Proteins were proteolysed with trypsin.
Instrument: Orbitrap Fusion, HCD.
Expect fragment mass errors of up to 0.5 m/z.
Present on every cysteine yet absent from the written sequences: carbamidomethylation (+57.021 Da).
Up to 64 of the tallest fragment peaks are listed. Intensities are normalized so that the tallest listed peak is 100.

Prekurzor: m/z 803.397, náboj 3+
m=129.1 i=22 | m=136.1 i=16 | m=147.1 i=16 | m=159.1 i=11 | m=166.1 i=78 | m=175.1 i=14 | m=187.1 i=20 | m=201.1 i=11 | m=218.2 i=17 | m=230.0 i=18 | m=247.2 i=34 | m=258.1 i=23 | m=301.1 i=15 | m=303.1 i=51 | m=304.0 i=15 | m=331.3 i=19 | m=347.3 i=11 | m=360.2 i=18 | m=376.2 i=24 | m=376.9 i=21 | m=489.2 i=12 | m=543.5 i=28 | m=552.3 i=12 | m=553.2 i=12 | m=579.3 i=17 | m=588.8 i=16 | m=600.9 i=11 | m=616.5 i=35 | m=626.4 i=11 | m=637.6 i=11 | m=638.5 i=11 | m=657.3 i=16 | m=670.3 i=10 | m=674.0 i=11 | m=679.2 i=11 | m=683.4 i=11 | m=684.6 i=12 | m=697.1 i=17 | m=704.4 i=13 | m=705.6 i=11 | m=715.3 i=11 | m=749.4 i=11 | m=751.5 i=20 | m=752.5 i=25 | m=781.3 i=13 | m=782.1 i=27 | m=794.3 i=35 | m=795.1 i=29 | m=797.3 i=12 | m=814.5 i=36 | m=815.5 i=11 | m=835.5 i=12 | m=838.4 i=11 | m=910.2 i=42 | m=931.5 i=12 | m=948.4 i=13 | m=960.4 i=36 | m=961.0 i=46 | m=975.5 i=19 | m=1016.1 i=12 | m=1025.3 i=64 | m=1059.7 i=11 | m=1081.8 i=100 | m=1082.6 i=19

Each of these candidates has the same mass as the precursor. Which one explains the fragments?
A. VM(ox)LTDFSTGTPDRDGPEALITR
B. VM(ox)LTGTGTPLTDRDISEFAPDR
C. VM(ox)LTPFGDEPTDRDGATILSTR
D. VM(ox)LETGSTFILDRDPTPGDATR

D, which is VM(ox)LETGSTFILDRDPTPGDATR. The number of matched b and y ions is 7 for A, 11 for B, 7 for C and 16 for D.

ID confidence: 0.99
Peak annotations:
175.1 y1+
347.3 y3+
616.5 y6+
814.5 y8+
543.5 y10++
600.9 y11++
657.3 y12++
910.2 y17++
960.4 y18++
1025.3 y19++
1081.8 y20++
247.2 b2+
360.2 b3+
489.2 b4+
835.5 b8+
815.5 y8+ M+1